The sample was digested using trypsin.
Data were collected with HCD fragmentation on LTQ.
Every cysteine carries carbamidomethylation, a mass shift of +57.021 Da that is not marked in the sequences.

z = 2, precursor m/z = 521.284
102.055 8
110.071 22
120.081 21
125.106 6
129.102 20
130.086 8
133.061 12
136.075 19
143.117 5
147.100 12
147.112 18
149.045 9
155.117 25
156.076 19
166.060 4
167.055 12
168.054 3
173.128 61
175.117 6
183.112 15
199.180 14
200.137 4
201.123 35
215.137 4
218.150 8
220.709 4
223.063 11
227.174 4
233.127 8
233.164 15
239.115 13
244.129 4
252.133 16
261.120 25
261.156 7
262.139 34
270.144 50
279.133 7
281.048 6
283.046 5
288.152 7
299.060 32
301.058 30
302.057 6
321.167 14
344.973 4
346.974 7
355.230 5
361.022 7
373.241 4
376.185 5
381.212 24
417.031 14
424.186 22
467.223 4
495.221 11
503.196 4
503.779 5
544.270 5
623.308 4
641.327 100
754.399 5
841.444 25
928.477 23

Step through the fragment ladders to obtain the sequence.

The precursor appears at m/z 521.284 with charge 2+; its neutral mass is 1040.553 Da.

y ladder (C-terminus first), start = water + proton (19.018):
y1 147.112: +128.094 = K
y2 218.150: +71.038 = A
y3 381.212: +163.062 = Y
y4 544.270: +163.058 = Y
y5 641.327: +97.057 = P
y6 754.399: +113.072 = L/I
y7 841.444: +87.045 = S
y8 928.477: +87.033 = S
Between the last y ion and the whole peptide (MH+): 113.08 = L/I

b ions: N-terminus first, starting mass one proton (1.007):
b2 201.123: +200.116 = a gap that fits L/I + S, or T + V (order open)
b3 288.152: +87.029 = S

The matched sequence, LSSIPYYAK, has a theoretical mass of 1040.554 Da. These steps cannot tell L from I.

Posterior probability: 0.99
What each peak is: 147.112 -> y1 +K, 218.150 -> y2 +A, 381.212 -> y3 +Y, 544.270 -> y4 +Y, 641.327 -> y5 +P, 321.167 -> y5²⁺, 754.399 -> y6 +I, 841.444 -> y7 +S, 928.477 -> y8 +S, 201.123 -> b2 +LS, 288.152 -> b3 +S, 129.102 -> y1-H2O, 130.086 -> y1-NH3, 200.137 -> y2-H2O, 183.112 -> b2-H2O, 270.144 -> b3-H2O, 173.128 -> a2, 233.127 -> internal-PY-CO, 261.120 -> internal-PY, 424.186 -> internal-PYY, 495.221 -> internal-PYYA, 136.075 -> imm. Y